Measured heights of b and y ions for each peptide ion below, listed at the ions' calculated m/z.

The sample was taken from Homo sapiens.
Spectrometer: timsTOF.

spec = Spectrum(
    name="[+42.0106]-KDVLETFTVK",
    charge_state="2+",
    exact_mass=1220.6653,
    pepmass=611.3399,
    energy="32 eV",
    peak_mz=[286.14, 347.23, 385.21, 494.30, 595.34, 627.33, 724.39, 837.47, 875.45, 936.54, 976.50, 1051.57, 1075.57],
    rel=[46, 80, 95, 79, 61, 67, 81, 100, 82, 73, 32, 54, 63],
    label=["b2", "y3", "b3", "y4", "y5", "b5", "y6", "y7", "b7", "y8", "b8", "y9", "b9"]
)

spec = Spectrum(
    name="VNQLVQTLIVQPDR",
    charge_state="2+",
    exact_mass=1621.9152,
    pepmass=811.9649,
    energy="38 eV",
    peak_mz=[290.15, 342.18, 387.20, 455.26, 515.26, 554.33, 614.33, 682.39, 727.41, 783.44, 840.49, 896.52, 941.54, 1009.60, 1069.60, 1108.67, 1168.67, 1236.73, 1281.75, 1409.81],
    rel=[22, 38, 100, 74, 77, 40, 79, 14, 42, 22, 71, 7, 34, 32, 28, 19, 21, 7, 25, 15],
    label=["y2", "b3", "y3", "b4", "y4", "b5", "y5", "b6", "y6", "b7", "y7", "b8", "y8", "b9", "y9", "b10", "y10", "b11", "y11", "y12"]
)

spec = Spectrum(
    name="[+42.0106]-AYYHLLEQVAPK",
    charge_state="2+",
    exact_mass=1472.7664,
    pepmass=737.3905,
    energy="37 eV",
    peak_mz=[244.17, 277.12, 315.20, 414.27, 440.18, 542.33, 577.24, 671.37, 690.32, 784.46, 803.41, 897.54, 932.45, 1034.60, 1060.51, 1159.58, 1197.66, 1230.62],
    rel=[100, 41, 33, 16, 31, 20, 75, 69, 38, 62, 36, 86, 40, 89, 36, 63, 30, 45],
    label=["y2", "b2", "y3", "y4", "b3", "y5", "b4", "y6", "b5", "y7", "b6", "y8", "b7", "y9", "b8", "b9", "y10", "b10"]
)

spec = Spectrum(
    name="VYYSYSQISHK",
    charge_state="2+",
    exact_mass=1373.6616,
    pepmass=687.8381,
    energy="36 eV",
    peak_mz=[263.14, 284.17, 371.20, 426.20, 484.29, 513.23, 612.35, 676.30, 699.38, 862.44, 949.47, 1004.47, 1112.54, 1275.60],
    rel=[63, 50, 41, 56, 15, 61, 39, 30, 100, 80, 83, 19, 59, 14],
    label=["b2", "y2", "y3", "b3", "y4", "b4", "y5", "b5", "y6", "y7", "y8", "b8", "y9", "y10"]
)

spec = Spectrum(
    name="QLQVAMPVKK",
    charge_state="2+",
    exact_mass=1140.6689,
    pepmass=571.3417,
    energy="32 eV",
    peak_mz=[242.15, 275.21, 370.21, 374.28, 469.28, 471.33, 602.37, 673.41, 772.47, 867.48, 900.53, 1013.62],
    rel=[61, 56, 49, 31, 100, 74, 26, 53, 63, 22, 59, 40],
    label=["b2", "y2", "b3", "y3", "b4", "y4", "y5", "y6", "y7", "b8", "y8", "y9"]
)

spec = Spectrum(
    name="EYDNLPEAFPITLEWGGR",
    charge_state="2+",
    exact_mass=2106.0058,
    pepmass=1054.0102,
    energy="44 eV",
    peak_mz=[289.16, 408.14, 475.24, 522.18, 604.28, 635.27, 717.37, 818.42, 861.36, 932.40, 1028.55, 1079.47, 1246.66, 1472.75, 1503.74],
    rel=[85, 24, 34, 30, 48, 100, 74, 57, 48, 75, 42, 23, 44, 37, 23],
    label=["y3", "b3", "y4", "b4", "y5", "b5", "y6", "y7", "b7", "b8", "y9", "b9", "y11", "y13", "b13"]
)

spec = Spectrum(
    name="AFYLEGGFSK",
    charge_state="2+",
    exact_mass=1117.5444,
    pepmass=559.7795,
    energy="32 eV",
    peak_mz=[234.14, 381.21, 382.18, 438.23, 495.26, 495.26, 624.30, 624.30, 737.38, 738.35, 900.45, 1047.51],
    rel=[15, 25, 22, 40, 38, 30, 48, 63, 100, 25, 65, 12],
    label=["y2", "y3", "b3", "y4", "y5", "b4", "y6", "b5", "y7", "b7", "y8", "y9"]
)

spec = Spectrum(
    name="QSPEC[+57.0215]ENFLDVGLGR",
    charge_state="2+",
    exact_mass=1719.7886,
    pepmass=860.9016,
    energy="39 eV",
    peak_mz=[232.14, 313.15, 345.22, 402.25, 442.19, 501.31, 616.34, 729.43, 731.27, 845.31, 876.49, 990.54, 992.38, 1105.46, 1119.58, 1279.61, 1319.56, 1408.65],
    rel=[81, 44, 61, 65, 22, 59, 60, 79, 100, 31, 26, 24, 71, 36, 31, 34, 29, 29],
    label=["y2", "b3", "y3", "y4", "b4", "y5", "y6", "y7", "b6", "b7", "y8", "y9", "b8", "b9", "y10", "y11", "b11", "y12"]
)

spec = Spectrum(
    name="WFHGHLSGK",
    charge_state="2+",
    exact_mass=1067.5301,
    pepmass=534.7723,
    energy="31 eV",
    peak_mz=[291.17, 334.15, 404.25, 471.21, 528.24, 541.31, 598.33, 665.29, 735.39, 778.38, 865.41, 882.46, 922.43],
    rel=[32, 32, 64, 19, 35, 73, 58, 41, 100, 35, 22, 18, 42],
    label=["y3", "b2", "y4", "b3", "b4", "y5", "y6", "b5", "y7", "b6", "b7", "y8", "b8"]
)

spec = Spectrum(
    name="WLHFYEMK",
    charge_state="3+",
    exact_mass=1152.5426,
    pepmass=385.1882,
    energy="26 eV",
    peak_mz=[278.15, 407.20, 427.70, 437.23, 484.24, 570.26, 717.33, 747.36],
    rel=[20, 39, 100, 23, 54, 22, 39, 49],
    label=["y2", "y3", "y6^2", "b3", "y7^2", "y4", "y5", "b5"]
)

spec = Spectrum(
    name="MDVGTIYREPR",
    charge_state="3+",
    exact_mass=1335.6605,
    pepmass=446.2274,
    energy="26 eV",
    peak_mz=[247.07, 272.17, 401.21, 467.76, 496.27, 545.80, 603.32, 934.51],
    rel=[14, 22, 27, 37, 100, 74, 27, 12],
    label=["b2", "y2", "y3", "y7^2", "y8^2", "y9^2", "y10^2", "y7"]
)

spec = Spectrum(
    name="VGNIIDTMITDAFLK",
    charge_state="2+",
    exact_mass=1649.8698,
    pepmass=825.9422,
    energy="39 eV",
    peak_mz=[260.20, 271.14, 384.22, 407.27, 478.30, 497.31, 593.33, 612.34, 694.38, 713.38, 807.46, 844.42, 938.50, 957.51, 1039.55, 1058.56, 1154.58, 1173.58, 1244.62, 1267.66, 1380.74, 1391.69, 1494.79, 1551.81],
    rel=[7, 60, 78, 12, 11, 43, 20, 31, 30, 15, 21, 7, 43, 11, 29, 8, 100, 7, 6, 30, 13, 7, 8, 17],
    label=["y2", "b3", "b4", "y3", "y4", "b5", "y5", "b6", "y6", "b7", "y7", "b8", "y8", "b9", "y9", "b10", "y10", "b11", "b12", "y11", "y12", "b13", "y13", "y14"]
)